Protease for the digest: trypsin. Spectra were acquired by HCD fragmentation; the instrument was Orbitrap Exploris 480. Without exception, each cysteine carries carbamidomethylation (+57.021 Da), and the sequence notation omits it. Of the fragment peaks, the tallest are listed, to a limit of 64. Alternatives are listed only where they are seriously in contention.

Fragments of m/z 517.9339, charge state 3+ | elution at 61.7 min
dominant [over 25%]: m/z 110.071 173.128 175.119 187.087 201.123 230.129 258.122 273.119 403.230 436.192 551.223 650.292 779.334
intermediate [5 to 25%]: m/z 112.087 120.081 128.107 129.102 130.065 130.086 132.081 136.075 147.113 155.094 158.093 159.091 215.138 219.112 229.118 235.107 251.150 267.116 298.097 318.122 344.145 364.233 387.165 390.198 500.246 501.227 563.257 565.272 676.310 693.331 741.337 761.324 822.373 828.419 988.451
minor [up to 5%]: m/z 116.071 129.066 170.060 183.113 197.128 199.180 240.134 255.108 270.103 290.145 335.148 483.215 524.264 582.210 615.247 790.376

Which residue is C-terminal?
Lysine, i.e. K.

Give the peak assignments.
147.113: y(1) +K; 390.198: y(3) +NE; 828.419: y(7); 988.451: y(8) +C; 563.257: y(9)++ +H; 201.123: b(2) +TV; 129.102: y(1)-H2O; 130.086: y(1)-NH3; 187.087: y(3)-NH3++; 183.113: b(2)-H2O; 173.128: a(2); 364.233: LIH internal; 524.264: LIHC internal; 110.071: imm(H)

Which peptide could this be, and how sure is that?
* TVLIHCPNNINEK	99%

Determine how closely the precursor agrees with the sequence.
Theory gives m/z 517.9364; the error is then -4.9 ppm.

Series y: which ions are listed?
y1, y3, y7, y8 and y9.